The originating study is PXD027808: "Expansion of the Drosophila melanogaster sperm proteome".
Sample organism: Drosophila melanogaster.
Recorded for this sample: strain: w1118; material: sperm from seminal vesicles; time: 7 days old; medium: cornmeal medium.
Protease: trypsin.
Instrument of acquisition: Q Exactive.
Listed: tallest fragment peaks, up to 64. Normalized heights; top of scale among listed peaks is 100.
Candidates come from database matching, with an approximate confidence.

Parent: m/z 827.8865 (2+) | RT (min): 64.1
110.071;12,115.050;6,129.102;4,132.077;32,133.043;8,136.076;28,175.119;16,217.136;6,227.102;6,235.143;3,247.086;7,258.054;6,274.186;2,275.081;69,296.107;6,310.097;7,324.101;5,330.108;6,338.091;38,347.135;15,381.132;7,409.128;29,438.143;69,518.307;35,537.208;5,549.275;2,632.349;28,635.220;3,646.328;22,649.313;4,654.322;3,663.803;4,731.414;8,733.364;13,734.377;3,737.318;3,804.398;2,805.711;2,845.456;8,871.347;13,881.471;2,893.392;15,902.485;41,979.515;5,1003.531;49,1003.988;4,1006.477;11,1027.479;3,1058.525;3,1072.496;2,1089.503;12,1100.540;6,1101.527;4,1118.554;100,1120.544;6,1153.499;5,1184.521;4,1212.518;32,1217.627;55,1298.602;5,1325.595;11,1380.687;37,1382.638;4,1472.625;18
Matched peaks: y1 +R = 175.119; y2 +V = 274.186; y4 +PF = 518.307; y5 +N = 632.349; y6 +V = 731.414; y7 +N = 845.456; y8 +G = 902.485; y9 +T = 1003.531; y10 +D = 1118.554; y11 +V = 1217.627; y12 +Y = 1380.687; b2 +NC[+57.0215] = 275.081; b3 +Y = 438.143; b4 +V = 537.208; y10-H2O = 1100.540; y10-NH3 = 1101.527; b2-NH3 = 258.054; b5-NH3 = 635.220; a2 = 247.086; int(C[+57.0215]Y-CO) = 296.107; int(C[+57.0215]Y) = 324.101; immonium C(cam) = 133.043; immonium Y = 136.076
Proposed sequence: NC[+57.0215]YVDTGNVNPFVR - 0.99
Modifications: carbamidomethylation on C2; Monoisotopic mass: 1653.7569 Da; Matched intensity: 61%; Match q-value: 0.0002; Protein: Uncharacterized protein (CG13520, Q9W206); Position in protein: 762-775; Protein's organism: Drosophila melanogaster; Measured neutral mass: 1653.758 Da; Stretches of unproven order: N1-C2, P11-F12